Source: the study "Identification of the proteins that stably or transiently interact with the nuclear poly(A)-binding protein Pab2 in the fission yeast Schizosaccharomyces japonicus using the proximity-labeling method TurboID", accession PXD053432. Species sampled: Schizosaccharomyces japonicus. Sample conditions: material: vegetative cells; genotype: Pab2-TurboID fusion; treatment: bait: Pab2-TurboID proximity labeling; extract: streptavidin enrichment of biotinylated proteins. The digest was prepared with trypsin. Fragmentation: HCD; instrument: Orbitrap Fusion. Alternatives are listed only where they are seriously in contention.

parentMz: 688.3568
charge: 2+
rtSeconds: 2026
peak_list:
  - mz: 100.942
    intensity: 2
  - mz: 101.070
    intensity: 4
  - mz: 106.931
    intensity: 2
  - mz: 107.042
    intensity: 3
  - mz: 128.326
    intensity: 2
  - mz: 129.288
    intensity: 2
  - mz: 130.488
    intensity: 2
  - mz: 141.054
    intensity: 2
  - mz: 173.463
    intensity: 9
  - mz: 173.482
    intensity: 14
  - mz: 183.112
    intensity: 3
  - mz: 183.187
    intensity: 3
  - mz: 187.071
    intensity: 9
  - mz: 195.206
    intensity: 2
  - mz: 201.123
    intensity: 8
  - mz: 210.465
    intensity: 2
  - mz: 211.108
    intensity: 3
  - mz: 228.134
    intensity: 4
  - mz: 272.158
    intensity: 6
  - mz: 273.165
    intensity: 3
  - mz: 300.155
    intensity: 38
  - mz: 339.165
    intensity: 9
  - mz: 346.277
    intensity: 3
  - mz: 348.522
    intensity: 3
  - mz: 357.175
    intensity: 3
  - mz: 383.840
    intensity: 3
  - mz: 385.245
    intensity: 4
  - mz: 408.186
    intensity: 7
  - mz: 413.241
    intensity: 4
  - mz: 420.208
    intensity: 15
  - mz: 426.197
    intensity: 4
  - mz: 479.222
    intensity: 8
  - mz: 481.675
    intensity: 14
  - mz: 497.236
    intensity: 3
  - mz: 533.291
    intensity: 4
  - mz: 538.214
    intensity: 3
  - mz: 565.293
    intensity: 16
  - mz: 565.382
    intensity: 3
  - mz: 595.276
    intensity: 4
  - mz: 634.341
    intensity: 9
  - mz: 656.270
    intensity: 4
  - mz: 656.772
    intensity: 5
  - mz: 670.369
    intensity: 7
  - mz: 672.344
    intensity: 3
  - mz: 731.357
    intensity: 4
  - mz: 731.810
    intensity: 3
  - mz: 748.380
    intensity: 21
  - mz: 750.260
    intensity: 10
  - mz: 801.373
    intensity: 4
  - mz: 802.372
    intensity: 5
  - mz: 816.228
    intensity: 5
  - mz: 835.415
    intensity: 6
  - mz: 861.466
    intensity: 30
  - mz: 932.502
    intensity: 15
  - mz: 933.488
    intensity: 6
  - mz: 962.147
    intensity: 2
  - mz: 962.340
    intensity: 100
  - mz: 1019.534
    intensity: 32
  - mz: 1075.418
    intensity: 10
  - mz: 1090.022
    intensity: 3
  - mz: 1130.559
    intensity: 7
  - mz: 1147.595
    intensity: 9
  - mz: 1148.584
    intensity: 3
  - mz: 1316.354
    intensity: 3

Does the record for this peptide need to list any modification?
No, none.

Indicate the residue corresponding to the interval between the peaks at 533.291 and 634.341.
The match is threonine (T): gap 101.050, residue mass 101.048.

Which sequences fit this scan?
EVQSALNTITDGK
Certainty: secure

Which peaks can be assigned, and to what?
ion	m/z
imm(Q)	101.070
a2	201.123
b2-H2O	211.108
int. SAL	272.158
b3-H2O	339.165
b3	357.175
y4	420.208
b4-H2O	426.197
b5-H2O	497.236
y5	533.291
y11-H2O++	565.293
y6	634.341
y7-NH3	731.357
y7	748.380
y8	861.466
y9	932.502
y10	1019.534
y11-NH3	1130.559
y11	1147.595

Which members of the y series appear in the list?
y4, y5, y6, y7, y8, y9, y10 and y11.

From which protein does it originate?
BSD domain-containing protein (SJAG_00791, B6JWL4), residues 31 to 43.

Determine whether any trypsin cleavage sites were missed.
It has none.

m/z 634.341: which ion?
Ion y6 is the peak at m/z 634.341: the last 6 residues (TITDGK), charge 1+.